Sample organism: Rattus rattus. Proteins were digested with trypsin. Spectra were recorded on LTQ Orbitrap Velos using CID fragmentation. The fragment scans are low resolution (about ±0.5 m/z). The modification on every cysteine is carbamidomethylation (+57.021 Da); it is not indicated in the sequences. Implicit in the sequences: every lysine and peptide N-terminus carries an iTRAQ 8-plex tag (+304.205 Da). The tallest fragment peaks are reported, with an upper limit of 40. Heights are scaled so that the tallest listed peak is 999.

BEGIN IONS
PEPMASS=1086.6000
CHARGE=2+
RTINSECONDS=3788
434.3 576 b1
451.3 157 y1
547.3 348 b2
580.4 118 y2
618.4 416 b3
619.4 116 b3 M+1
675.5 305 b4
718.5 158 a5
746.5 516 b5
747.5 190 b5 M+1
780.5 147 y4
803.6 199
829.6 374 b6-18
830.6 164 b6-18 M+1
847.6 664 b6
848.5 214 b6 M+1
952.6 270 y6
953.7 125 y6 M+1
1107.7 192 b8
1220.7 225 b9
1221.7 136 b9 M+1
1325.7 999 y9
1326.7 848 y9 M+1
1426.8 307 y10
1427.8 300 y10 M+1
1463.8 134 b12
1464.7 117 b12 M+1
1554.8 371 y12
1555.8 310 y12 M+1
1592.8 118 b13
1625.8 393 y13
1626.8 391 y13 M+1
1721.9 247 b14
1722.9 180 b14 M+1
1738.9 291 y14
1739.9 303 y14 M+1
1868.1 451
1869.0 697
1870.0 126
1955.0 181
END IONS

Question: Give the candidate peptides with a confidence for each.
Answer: EIAGATPYITAAEEK [near certain, 99%]

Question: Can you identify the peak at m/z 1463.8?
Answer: At m/z 1463.8: b12, corresponding to the first 12 residues (EIAGATPYITAA), charge 1+.

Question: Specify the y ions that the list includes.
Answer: y1, y2, y4, y6, y9, y10, y12, y13 and y14.

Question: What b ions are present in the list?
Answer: b1, b2, b3, b4, b5, b6, b8, b9, b12, b13 and b14.